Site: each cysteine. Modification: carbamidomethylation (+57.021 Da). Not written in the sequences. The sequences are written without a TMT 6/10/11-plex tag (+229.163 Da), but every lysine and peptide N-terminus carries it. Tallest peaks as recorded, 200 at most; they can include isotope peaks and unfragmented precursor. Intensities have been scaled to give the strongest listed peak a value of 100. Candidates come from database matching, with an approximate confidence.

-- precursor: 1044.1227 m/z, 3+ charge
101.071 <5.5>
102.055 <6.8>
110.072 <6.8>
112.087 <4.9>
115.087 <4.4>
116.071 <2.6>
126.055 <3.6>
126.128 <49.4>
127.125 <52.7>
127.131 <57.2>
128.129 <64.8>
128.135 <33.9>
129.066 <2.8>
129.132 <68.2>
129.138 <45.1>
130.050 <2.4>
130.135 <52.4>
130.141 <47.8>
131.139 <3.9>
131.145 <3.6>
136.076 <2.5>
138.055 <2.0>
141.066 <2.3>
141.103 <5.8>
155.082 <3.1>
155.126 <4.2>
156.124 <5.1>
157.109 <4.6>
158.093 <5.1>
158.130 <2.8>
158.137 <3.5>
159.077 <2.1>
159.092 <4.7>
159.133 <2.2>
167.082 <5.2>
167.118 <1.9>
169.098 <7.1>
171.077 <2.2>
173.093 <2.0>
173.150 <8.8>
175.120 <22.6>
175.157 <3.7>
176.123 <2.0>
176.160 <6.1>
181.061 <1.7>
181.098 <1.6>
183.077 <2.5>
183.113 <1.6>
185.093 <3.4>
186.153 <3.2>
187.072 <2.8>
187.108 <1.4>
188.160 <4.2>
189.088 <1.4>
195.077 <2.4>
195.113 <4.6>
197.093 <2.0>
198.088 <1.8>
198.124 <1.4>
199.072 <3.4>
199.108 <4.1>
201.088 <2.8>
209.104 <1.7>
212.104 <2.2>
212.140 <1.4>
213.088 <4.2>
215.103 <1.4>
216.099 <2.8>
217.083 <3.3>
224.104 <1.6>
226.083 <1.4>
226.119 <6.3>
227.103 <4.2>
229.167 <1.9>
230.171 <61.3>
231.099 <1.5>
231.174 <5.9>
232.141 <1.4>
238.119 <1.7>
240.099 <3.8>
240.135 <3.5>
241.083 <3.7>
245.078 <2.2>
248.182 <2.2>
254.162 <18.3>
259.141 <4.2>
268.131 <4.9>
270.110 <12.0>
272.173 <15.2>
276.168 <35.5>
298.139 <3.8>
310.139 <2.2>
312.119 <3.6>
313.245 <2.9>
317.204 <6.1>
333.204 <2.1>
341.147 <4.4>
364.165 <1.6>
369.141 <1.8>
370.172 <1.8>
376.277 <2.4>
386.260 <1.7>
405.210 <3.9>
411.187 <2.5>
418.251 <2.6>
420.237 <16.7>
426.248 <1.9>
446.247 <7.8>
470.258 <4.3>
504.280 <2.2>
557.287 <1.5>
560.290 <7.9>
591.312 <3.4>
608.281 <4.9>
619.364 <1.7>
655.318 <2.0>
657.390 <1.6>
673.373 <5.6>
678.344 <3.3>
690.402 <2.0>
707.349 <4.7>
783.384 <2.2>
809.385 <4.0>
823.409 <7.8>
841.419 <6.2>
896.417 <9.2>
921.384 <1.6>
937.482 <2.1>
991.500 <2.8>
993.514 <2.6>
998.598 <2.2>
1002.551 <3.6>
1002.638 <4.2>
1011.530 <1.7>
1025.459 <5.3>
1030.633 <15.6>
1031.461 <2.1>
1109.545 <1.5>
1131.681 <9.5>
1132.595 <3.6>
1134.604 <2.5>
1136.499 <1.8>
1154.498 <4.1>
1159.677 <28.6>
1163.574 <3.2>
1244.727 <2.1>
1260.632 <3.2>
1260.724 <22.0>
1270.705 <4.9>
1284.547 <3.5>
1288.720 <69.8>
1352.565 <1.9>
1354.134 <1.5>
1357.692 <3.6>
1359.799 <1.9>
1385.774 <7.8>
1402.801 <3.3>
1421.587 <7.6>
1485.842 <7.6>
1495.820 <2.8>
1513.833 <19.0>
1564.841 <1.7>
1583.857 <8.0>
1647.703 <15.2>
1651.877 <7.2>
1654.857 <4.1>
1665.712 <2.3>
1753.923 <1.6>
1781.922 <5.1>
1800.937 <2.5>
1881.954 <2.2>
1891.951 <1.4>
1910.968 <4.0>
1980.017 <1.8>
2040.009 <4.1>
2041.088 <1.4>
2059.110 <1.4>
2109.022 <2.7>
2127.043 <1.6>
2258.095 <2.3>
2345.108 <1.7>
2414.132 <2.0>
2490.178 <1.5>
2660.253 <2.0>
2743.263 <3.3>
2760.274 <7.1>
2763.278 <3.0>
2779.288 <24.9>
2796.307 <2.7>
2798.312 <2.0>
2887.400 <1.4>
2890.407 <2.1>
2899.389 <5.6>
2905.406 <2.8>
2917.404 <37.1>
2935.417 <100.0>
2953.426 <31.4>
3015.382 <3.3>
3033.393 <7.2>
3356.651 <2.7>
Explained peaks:
175.12 y1 +R
276.17 y2 +T
405.21 y3 +E
504.28 y4 +V
591.31 y5 +S
678.34 y6 +S
809.39 y7 +M
896.42 y8 +S
1025.46 y9 +E
1154.50 y10 +E
317.20 b1 +S
446.25 b2 +E
560.29 b3 +N
673.37 b4 +L
1030.63 b5 +K
1159.68 b6 +E
1288.72 b7 +E
1385.77 b8 +P
1513.83 b9 +Q
157.11 y1-H2O
158.09 y1-NH3
259.14 y2-NH3
1136.50 y10-H2O
1352.57 y12-H3PO4
1270.71 b7-H2O
1495.82 b9-H2O
418.25 a2
1002.64 a5
1131.68 a6
1260.72 a7
1485.84 a9
101.07 immonium Q
102.06 immonium E
112.09 immonium R-NH3
230.17 whole tag
126.13 reporter ion
127.13 reporter ion
127.13 reporter ion
128.13 reporter ion
128.14 reporter ion
129.13 reporter ion
129.14 reporter ion
130.14 reporter ion
130.14 reporter ion
131.14 reporter ion
131.15 reporter ion
176.12 y1 isotope
231.17 whole tag isotope
Possible peptides:
* SENLKEEPQS(ph)S(ph)EEESMSSVETR: 0.99
Theoretical neutral mass: 3129.3504 Da; Error: -1.3 ppm; Intensity explained: 56%; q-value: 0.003; From protein: Chromodomain-helicase-DNA-binding protein 9 (CHD9, Q3L8U1); Protein's organism: Homo sapiens; Neutral mass: 3129.346 Da

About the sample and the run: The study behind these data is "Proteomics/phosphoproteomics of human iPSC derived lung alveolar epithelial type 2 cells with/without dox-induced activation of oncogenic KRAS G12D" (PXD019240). This sample is of Homo sapiens origin. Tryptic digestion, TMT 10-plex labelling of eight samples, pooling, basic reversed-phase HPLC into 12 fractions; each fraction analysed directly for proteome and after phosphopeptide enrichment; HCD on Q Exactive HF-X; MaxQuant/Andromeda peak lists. Sample details: strain: iPSC line with NKX2-1 GFP and SFTPC tdTomato reporters; material: iPSC-derived alveolar epithelial type 2 cells; genotype: doxycycline-inducible KRAS G12D in AAVS1; extract: phosphopeptide enrichment; tmt mix: doxycycline vs vehicle. Cleaved with trypsin. The mass spectrometer used for acquisition was Q Exactive HF-X. The peak lists were processed by MaxQuant, which moves fragments of known charge to their 1+ m/z.